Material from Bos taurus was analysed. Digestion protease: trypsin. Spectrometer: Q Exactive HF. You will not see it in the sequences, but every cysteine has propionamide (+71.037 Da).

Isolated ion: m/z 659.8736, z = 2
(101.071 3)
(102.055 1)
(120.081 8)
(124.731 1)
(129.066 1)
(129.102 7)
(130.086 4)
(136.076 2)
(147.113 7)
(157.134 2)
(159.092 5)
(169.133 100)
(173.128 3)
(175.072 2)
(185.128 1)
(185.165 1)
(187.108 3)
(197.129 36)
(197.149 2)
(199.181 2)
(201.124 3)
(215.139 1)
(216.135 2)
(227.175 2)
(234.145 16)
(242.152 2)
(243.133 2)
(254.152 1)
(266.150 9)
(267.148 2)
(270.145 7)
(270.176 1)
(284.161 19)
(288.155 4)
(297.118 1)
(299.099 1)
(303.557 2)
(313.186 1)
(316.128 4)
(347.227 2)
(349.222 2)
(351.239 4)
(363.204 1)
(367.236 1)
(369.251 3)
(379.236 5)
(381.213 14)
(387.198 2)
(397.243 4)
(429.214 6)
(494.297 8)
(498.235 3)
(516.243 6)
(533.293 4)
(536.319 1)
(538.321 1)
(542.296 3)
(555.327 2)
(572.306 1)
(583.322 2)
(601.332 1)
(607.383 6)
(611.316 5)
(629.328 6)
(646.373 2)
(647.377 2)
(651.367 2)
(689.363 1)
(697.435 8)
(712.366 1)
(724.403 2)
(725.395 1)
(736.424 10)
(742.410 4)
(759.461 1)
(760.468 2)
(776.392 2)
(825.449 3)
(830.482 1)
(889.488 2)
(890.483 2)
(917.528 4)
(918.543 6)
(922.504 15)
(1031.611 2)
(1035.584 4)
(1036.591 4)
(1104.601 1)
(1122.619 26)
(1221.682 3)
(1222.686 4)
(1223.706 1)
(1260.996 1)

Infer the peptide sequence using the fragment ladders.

Taking the precursor at m/z 659.8736 with its charge of 2+, we get a neutral mass of 1317.733 Da.

Starting from water plus a proton (19.018), the y series reads from the C-terminus:
y1 147.113: +128.095 = K
y2 234.145: +87.032 = S
y3 381.213: +147.068 = F
y4 494.297: +113.084 = L/I
y5 607.383: +113.086 = L/I
y6 736.424: +129.041 = E
y7 922.504: +186.080 = W
y8 1035.584: +113.080 = L/I
y9 1122.619: +87.035 = S
y10 1221.682: +99.063 = V
From the final y ion to the whole peptide (MH+): 97.06 = P

b series from the N-terminal end, starting value H+ (1.007):
b2 197.129: +196.122 = a gap that fits P + V (order open)
b3 284.161: +87.032 = S
b4 397.243: +113.082 = L/I
b5 583.322: +186.079 = W
b6 712.366: +129.044 = E
b7 825.449: +113.083 = L/I

Spectrum assigned to PVSLWELLFSK (calc. 1317.733 Da). The steps do not tell L from I, so the letters chosen there are not shown by the ladders.

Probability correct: 0.99
What each peak is: 102.055 -> imm. E, 120.081 -> imm. F, 129.102 -> y1-H2O+, 130.086 -> y1-NH3+, 147.113 -> y1+, 159.092 -> imm. W, 169.133 -> a2+, 173.128 -> internal SL-CO, 187.108 -> internal VS, 197.129 -> b2+, 199.181 -> internal LL-CO, 201.124 -> internal SL, 215.139 -> internal EL-CO, 216.135 -> y2-H2O+, 227.175 -> internal LL, 234.145 -> y2+, 243.133 -> internal EL, 266.150 -> b3-H2O+, 284.161 -> b3+, 316.128 -> internal WE, 363.204 -> y3-H2O+, 369.251 -> a4+, 379.236 -> b4-H2O+, 381.213 -> y3+, 397.243 -> b4+, 429.214 -> internal LWE, 494.297 -> y4+, 516.243 -> internal SLWE, 542.296 -> internal LWEL, 555.327 -> a5+, 583.322 -> b5+, 607.383 -> y5+, 651.367 -> prec-NH3++, 712.366 -> b6+, 736.424 -> y6+, 825.449 -> b7+, 922.504 -> y7+, 1035.584 -> y8+, 1036.591 -> y8+ isotope, 1104.601 -> y9-H2O+, 1122.619 -> y9+, 1221.682 -> y10+, 1222.686 -> y10+ isotope